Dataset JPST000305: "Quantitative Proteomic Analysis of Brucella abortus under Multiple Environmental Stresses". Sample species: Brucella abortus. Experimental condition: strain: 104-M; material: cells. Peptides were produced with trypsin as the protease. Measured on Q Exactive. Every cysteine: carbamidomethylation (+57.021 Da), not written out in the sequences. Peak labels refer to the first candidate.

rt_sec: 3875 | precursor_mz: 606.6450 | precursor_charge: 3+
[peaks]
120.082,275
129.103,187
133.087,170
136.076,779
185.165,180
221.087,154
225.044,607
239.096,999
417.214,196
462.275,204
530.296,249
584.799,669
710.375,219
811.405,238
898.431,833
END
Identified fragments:
ion	m/z
imm F	120.082
y1-H2O	129.103
imm Y	136.076
int(PTFA)	417.214
y4	462.275
b5	530.296
y7	811.405
y8	898.431
Ranking:
1. LPTFAYQVSGEYAMIK	90%
Calculated mass: 1816.9070 Da
Matched intensity: 50%
Bond coverage: 4 of 15
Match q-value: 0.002
Taxon: Brucella abortus
Precursor neutral mass: 1816.913 Da